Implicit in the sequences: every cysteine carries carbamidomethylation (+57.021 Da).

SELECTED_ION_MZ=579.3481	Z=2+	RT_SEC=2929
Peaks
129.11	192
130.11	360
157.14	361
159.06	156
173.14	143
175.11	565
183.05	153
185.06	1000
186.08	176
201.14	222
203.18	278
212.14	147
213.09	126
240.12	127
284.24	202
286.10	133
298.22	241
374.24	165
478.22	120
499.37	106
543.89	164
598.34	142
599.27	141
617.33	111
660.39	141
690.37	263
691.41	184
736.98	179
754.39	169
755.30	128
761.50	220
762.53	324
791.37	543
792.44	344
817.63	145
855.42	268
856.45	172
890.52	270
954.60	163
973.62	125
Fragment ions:
y1-H2O	129.11
y1-NH3	130.11
a2	157.14
b2	185.06
b3	298.22
y4	374.24
y8	660.39
y9	761.50
b11	954.60
y11	973.62
Candidate: IALVTGAASGIGK
Certainty: 99%
Also possible: -
Calculated monoisotopic mass: 1156.6816 Da
Precursor mass error: +0.1 ppm
Share of listed intensity explained: 32%
Cleavages seen: 6 of 12
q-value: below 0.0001

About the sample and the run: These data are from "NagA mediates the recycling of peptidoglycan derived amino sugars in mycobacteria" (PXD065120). Organism of origin: Mycolicibacterium smegmatis. Recorded for this sample: material: whole cells; medium: Middlebrook 7H9; time: mid-exponential phase (OD600 0.8); genotype: wild type. The peptides come from proteins digested with trypsin. MS instrument: Orbitrap Fusion. Fragment tolerance: 0.5 m/z.